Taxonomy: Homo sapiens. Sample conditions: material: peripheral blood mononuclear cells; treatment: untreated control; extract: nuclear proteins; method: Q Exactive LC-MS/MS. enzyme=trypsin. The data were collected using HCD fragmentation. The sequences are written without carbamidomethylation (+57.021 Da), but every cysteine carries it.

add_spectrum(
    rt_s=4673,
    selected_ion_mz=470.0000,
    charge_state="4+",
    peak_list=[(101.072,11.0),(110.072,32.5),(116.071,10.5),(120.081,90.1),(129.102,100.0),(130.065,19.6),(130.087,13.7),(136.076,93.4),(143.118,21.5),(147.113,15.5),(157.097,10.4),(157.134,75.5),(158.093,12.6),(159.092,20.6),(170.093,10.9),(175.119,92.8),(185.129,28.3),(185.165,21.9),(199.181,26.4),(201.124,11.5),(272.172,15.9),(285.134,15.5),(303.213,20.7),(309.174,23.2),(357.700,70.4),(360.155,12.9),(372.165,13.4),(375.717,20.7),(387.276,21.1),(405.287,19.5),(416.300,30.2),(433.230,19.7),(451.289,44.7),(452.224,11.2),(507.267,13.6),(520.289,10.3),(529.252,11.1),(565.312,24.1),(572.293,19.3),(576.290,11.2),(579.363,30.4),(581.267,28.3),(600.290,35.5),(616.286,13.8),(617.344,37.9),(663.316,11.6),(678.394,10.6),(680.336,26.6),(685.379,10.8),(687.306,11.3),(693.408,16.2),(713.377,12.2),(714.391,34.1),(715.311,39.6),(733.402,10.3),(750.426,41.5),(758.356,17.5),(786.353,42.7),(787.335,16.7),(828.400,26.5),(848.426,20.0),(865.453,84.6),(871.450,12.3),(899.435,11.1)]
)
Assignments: 136.076 (Imm-Y), 157.134 (a2), 158.093 (y1-NH3), 159.092 (Imm-W), 175.119 (y1), 185.129 (b2), 303.213 (y2), 375.717 (y6²⁺), 416.300 (y3), 433.230 (y7²⁺), 529.252 (ADWR internal), 579.363 (y4), 693.408 (y5), 733.402 (y6-NH3), 750.426 (y6), 828.400 (b7), 848.426 (y7-NH3), 865.453 (y7), 899.435 (b8)
Proposed sequence: IADWREGALN[Deamidated]GNYLKR (fairly confident)
Modified residues: deamidation on N10 | Formula: C83H129N25O25 | Calculated monoisotopic mass: 1875.9591 Da | Precursor error: +6.2 ppm | Cleavages seen: 10 of 15 | Protein match: Formin-binding protein 4 (FNBP4, Q8N3X1) | Protein's organism: Homo sapiens